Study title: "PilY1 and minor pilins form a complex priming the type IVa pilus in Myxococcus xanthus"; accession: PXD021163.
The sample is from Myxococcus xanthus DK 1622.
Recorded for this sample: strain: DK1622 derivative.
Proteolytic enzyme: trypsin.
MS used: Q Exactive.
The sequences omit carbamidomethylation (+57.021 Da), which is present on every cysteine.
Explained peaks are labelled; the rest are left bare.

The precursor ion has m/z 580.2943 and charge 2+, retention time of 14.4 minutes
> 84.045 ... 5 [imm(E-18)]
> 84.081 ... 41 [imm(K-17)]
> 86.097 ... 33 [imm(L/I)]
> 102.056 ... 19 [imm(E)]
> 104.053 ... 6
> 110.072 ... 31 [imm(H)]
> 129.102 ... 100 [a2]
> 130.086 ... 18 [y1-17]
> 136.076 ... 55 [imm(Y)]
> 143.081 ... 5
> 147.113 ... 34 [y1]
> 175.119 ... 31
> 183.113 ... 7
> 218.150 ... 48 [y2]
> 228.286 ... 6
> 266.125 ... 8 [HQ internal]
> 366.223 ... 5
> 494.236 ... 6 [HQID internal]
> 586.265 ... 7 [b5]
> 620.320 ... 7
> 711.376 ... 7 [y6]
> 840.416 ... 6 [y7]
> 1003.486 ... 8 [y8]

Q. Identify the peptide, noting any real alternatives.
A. GVYEHQIDAK, probable, 90%

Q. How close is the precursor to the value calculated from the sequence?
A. A theoretical m/z of 580.2907 puts the error at +6.1 ppm.

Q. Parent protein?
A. Transcriptional regulator MraZ (mraZ, Q1D0S0), residues 4 to 13.

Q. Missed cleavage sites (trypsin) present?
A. Count: 0.